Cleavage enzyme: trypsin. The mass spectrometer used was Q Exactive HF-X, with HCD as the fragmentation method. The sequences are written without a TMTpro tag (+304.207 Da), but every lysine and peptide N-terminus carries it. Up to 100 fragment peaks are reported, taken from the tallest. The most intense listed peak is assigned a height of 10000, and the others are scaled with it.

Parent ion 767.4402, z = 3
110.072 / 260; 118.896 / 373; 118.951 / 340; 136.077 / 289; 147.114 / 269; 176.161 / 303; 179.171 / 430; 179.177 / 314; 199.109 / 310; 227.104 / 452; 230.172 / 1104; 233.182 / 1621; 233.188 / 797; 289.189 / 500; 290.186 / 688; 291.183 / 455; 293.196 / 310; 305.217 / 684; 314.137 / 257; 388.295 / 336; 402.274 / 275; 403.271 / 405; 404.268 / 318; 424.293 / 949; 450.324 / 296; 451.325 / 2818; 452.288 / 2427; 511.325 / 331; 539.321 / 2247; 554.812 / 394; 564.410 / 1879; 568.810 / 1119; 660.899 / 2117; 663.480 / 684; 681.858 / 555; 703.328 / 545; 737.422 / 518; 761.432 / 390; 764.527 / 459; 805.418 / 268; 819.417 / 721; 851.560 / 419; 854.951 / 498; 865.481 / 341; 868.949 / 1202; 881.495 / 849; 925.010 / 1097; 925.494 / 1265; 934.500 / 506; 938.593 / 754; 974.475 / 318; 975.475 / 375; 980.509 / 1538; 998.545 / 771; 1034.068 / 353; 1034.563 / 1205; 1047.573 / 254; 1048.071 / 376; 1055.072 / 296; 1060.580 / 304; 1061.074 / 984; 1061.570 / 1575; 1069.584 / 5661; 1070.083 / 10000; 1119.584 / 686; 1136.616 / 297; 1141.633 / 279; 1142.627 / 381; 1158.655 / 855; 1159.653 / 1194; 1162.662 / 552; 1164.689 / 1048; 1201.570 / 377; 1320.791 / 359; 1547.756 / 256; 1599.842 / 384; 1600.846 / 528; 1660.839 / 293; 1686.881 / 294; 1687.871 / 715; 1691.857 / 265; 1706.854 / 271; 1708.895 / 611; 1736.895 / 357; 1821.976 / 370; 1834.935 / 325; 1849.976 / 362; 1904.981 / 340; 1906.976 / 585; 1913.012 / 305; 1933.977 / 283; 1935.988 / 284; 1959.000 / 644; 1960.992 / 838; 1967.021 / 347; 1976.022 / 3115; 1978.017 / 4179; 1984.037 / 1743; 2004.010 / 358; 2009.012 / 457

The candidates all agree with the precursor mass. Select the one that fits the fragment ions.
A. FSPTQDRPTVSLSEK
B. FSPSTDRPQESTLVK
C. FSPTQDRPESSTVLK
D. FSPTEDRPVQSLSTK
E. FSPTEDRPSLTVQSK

The answer is C. Matched b and y fragment ions: 15 for A, 11 for B, 24 for C, 8 for D and 8 for E.

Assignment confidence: 99%
Explained peaks: 305.217 (whole tag) | 314.137 (internal PES) | 424.293 (a1) | 451.325 (y1) | 452.288 (b1) | 511.325 (a2) | 539.321 (b2) | 564.410 (y2) | 568.810 (b7++) | 660.899 (y9++) | 663.480 (y3) | 681.858 (b9++) | 737.422 (b4) | 761.432 (parent-H2O+++) | 764.527 (y4) | 819.417 (b12++) | 851.560 (y5) | 865.481 (b5) | 868.949 (b13++) | 881.495 (y13++) | 925.010 (y14++) | 925.494 (b14++) | 938.593 (y6) | 980.509 (b6) | 1119.584 (b7-NH3) | 1136.616 (b7) | 1164.689 (y8) | 1320.791 (y9) | 1708.895 (a13) | 1736.895 (b13) | 1821.976 (a14) | 1849.976 (b14)